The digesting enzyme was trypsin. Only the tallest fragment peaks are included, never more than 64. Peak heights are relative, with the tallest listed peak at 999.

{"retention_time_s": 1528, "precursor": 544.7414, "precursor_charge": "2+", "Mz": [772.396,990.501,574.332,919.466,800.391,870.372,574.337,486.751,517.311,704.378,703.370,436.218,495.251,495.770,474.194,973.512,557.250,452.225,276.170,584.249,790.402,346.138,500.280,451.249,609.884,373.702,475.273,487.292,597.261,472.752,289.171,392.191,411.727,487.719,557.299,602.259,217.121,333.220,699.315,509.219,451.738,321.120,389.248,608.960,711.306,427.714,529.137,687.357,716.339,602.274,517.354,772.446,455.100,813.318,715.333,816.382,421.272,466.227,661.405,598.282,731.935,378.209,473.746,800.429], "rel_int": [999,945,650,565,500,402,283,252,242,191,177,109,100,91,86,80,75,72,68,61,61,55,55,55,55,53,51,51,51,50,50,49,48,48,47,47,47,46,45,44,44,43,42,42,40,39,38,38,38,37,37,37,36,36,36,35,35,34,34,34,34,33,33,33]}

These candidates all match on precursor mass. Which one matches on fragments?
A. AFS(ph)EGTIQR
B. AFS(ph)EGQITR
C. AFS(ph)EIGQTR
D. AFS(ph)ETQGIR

It is B, AFS(ph)EGQITR.

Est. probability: 99%
Peak labels: 276.170 [y2] | 389.248 [y3] | 474.194 [b5-H3PO4] | 500.280 [y4-NH3] | 509.219 [y8^2] | 517.311 [y4] | 557.299 [y5-NH3] | 574.332 [y5] | 602.259 [b6-H3PO4] | 703.370 [y6] | 715.333 [b7-H3PO4] | 772.396 [y7-H3PO4] | 813.318 [b7] | 816.382 [b8-H3PO4] | 870.372 [y7] | 919.466 [y8-H3PO4]